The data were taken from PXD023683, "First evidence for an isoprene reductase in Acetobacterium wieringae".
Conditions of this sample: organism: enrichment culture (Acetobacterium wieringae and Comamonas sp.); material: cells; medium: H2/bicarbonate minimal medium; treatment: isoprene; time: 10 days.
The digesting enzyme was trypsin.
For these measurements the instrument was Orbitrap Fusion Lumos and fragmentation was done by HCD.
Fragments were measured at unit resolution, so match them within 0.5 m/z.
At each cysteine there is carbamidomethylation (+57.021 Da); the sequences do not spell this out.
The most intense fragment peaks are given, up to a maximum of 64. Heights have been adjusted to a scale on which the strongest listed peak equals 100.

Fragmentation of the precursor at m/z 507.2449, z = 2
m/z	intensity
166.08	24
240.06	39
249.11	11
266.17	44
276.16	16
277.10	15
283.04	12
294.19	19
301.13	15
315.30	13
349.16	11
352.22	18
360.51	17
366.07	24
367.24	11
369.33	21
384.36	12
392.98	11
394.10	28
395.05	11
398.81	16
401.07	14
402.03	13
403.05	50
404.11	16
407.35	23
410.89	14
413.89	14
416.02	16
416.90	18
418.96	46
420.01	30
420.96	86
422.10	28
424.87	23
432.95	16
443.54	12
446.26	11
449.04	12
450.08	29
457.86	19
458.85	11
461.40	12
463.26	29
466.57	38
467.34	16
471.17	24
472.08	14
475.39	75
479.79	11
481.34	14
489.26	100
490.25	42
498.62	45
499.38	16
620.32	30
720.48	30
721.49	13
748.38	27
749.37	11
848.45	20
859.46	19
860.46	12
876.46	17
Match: HQKPTQQM[Oxidation]
Match confidence: 0.99
PTMs: oxidation on M8
Chemical formula: C41H68N14O14S
Calculated monoisotopic mass: 1012.4760 Da
Bonds covered: 5 of 7
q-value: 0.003
Observed mass: 1012.475 Da
Matched peaks: 166.08 y1; 249.11 b2-NH3; 266.17 b2; 276.16 y2-H2O; 294.19 y2; 394.10 b3; 498.62 precursor-H2O++; 620.32 y5; 720.48 b6; 721.49 b6 isotope; 748.38 y6; 749.37 y6 isotope; 848.45 b7; 859.46 y7-NH3; 860.46 y7-NH3 isotope; 876.46 y7